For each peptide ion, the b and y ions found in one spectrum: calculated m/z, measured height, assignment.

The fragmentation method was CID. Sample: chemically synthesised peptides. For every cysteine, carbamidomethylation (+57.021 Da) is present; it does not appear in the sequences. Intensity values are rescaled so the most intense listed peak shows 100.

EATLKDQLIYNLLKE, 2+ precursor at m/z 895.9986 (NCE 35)
276.155 15 (y2)
302.135 5 (b3)
389.239 11 (y3)
415.219 7 (b4)
450.245 7 (b8^2)
502.324 10 (y4)
503.303 3 (y8^2)
506.787 12 (b9^2)
543.314 1 (b5)
567.332 4 (y9^2)
588.319 9 (b10^2)
616.366 26 (y5)
624.845 3 (y10^2)
645.340 7 (b11^2)
658.341 28 (b6)
688.893 20 (y11^2)
701.882 100 (b12^2)
745.435 15 (y12^2)
758.424 8 (b13^2)
779.430 69 (y6)
786.399 13 (b7)
795.959 10 (y13^2)
822.472 18 (b14^2)
831.477 33 (y14^2)
899.483 10 (b8)
1005.598 14 (y8)
1012.567 45 (b9)
1133.656 21 (y9)
1175.631 16 (b10)
1248.683 58 (y10)
1289.674 18 (b11)
1376.778 32 (y11)
1402.758 13 (b12)
1489.862 6 (y12)
1515.842 21 (b13)
1590.910 1 (y13)

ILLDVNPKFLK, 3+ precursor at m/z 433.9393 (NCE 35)
227.175 9 (b2)
423.266 5 (y7^2)
480.779 5 (y8^2)
537.321 100 (y9^2)
593.863 13 (y10^2)

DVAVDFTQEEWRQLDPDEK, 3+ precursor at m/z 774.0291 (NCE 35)
286.140 6 (b3)
385.208 4 (b4)
488.235 6 (y4)
500.235 1 (b5)
500.757 3 (y8^2)
593.796 5 (y9^2)
603.262 7 (y5)
647.304 2 (b6)
658.318 1 (y10^2)
716.346 4 (y6)
722.839 5 (y11^2)
738.841 4 (b12^2)
748.351 3 (b7)
786.868 4 (y12^2)
802.871 4 (b13^2)
837.392 9 (y13^2)
844.405 3 (y7)
859.413 9 (b14^2)
876.410 3 (b8)
910.926 16 (y14^2)
916.926 9 (b15^2)
965.453 2 (b16^2)
968.440 82 (y15^2)
1005.452 2 (b9)
1017.974 41 (y16^2)
1053.492 100 (y17^2)
1087.487 2 (b18^2)
1134.495 2 (b10)
1320.574 1 (b11)

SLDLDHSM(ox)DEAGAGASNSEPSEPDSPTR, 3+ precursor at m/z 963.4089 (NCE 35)
373.219 5 (y3)
460.251 16 (y4)
493.233 14 (y9^2)
644.262 1 (b12^2)
658.292 1 (y12^2)
672.331 80 (y6)
679.780 3 (b13^2)
681.320 1 (b6)
701.808 2 (y13^2)
708.291 4 (b14^2)
737.326 1 (y14^2)
743.809 8 (b15^2)
765.837 5 (y15^2)
787.325 7 (b16^2)
801.374 9 (y7)
829.866 5 (y17^2)
844.347 10 (b17^2)
865.385 2 (y18^2)
888.406 21 (y8)
915.388 3 (b8)
929.906 3 (y19^2)
952.384 47 (b19^2)
985.458 100 (y9)
987.420 11 (y20^2)
1000.911 1 (b20^2)
1030.415 4 (b9)
1044.427 4 (b21^2)
1108.948 68 (b22^2)
1114.501 14 (y10)
1159.457 6 (b10)
1201.533 10 (y11)
1214.988 6 (b24^2)
1230.494 11 (b11)
1258.504 10 (b25^2)
1287.516 4 (b12)
1315.576 6 (y12)
1357.554 3 (b27^2)
1358.553 13 (b13)
1402.608 5 (y13)
1415.574 2 (b14)
1486.611 7 (b15)
1530.667 2 (y15)
1573.643 2 (b16)
1903.761 6 (b19)

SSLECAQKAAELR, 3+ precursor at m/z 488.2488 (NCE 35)
175.119 6 (y1)
288.203 13 (y2)
344.211 4 (y6^2)
417.246 7 (y3)
443.759 3 (y8^2)
452.713 3 (b8^2)
523.774 12 (y9^2)
559.320 7 (y5)
588.296 55 (y10^2)
644.838 100 (y11^2)
688.354 7 (y12^2)
776.324 3 (b7)

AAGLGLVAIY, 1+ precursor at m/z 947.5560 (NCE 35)
370.208 1 (b5)
465.271 3 (y4)
483.293 7 (b6)
582.361 17 (b7)
635.376 17 (y6)
653.398 49 (b8)
748.460 35 (y7)
766.482 100 (b9)
805.482 2 (y8)

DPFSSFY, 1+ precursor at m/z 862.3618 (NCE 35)
329.150 2 (y2)
360.155 15 (b3)
447.187 17 (b4)
503.214 5 (y4)
534.219 13 (b5)
650.282 5 (y5)
681.288 100 (b6)
747.335 2 (y6)

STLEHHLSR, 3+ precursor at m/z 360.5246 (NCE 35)
175.119 4 (y1)
189.087 11 (b2)
256.651 8 (y4^2)
262.151 3 (y2)
284.640 4 (b5^2)
325.180 16 (y5^2)
353.169 1 (b6^2)
375.235 5 (y3)
389.701 14 (y6^2)
409.711 1 (b7^2)
446.243 100 (y7^2)
496.767 9 (y8^2)
512.294 4 (y4)